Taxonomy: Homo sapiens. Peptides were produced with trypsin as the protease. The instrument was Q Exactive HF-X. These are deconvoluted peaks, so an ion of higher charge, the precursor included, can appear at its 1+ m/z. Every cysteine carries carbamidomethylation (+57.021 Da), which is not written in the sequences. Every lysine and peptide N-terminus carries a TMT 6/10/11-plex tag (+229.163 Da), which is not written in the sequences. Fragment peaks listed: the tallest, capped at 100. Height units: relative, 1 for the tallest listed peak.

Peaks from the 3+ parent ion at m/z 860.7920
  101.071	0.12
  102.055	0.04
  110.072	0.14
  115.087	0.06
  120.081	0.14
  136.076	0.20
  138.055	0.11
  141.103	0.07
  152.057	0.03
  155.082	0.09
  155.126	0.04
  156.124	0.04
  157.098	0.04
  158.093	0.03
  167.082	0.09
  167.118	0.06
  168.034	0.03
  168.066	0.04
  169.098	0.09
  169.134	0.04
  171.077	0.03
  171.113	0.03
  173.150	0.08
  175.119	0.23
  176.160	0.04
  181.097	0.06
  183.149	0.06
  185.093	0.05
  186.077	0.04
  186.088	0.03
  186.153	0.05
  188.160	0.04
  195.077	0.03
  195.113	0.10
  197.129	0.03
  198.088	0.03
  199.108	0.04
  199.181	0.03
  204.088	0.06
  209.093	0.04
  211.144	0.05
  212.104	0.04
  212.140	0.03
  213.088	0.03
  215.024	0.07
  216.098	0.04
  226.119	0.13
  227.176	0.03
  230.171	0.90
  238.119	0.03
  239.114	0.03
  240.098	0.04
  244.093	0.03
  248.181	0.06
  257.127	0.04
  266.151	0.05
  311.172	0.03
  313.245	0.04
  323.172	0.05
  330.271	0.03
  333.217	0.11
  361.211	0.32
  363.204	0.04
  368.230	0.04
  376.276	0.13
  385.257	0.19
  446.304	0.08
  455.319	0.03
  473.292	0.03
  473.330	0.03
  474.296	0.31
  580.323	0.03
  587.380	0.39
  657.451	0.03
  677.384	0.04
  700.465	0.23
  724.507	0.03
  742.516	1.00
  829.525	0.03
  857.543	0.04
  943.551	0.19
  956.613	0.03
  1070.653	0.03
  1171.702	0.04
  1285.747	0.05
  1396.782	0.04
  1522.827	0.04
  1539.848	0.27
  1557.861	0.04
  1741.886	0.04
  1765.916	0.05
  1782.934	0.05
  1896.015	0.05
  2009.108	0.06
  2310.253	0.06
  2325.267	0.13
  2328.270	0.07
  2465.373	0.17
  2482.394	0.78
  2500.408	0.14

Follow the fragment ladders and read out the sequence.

The 3+ precursor ion, m/z 860.7920, has neutral mass 2579.354 Da.

Reading from the C-terminal end, the y series starts at water plus a proton (19.018):
y1 175.119: +156.101 = R
y3 385.257: +210.138 = maybe L/I + P; order not shown
y4 742.516: +357.259 = K(+229.16)
y5 857.543: +115.027 = D
y6 956.613: +99.070 = V
y7 1070.653: +114.040 = N
y8 1171.702: +101.049 = T
y9 1285.747: +114.045 = N
Difference between MH+ and the last y ion: 1294.61 = unidentified residues

The b ions, taken from the N-terminus, build up from a proton (1.007):
b1 361.211: +360.204 = M with the terminal +229.16
b2 474.296: +113.085 = L/I
b3 587.380: +113.084 = L/I
b4 700.465: +113.085 = L/I
b6 943.551: +243.086 = maybe D + Q, or E + N, or G + W; order not shown

Across the two ladders, b 943.551 to the complement of y 1285.747: 352.07 = unidentified residues

Putting the steps together: MLLL{243.086}{352.07}NTNVDK{210.138}R. This is not a full sequence. L is written for L/I.

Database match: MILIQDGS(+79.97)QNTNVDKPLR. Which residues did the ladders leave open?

QD weighs 243.086, for the gap of 243.086.
GS(+79.97)Q weighs 352.078, for the gap of 352.07.
PL weighs 210.137, for the gap of 210.138.
Whole peptide: calculated 2579.355 Da, measured 2579.354.

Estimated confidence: high, 99%
Peak identities: 101.07 imm(Q) | 158.09 y1-NH3+ | 175.12 y1+ | 230.17 intact tag | 333.22 a1+ | 361.21 b1+ | 368.23 y3-NH3+ | 385.26 y3+ | 446.30 a2+ | 474.30 b2+ | 587.38 b3+ | 700.47 b4+ | 724.51 y4-H2O+ | 742.52 y4+ | 857.54 y5+ | 943.55 b6+ | 956.61 y6+ | 1070.65 y7+ | 1171.70 y8+ | 1285.75 y9+ | 1396.78 y10-NH3+ | 1539.85 y12-H3PO4+ | 1782.93 y14-H3PO4+ | 1896.02 y15-H3PO4+ | 2009.11 y16-H3PO4+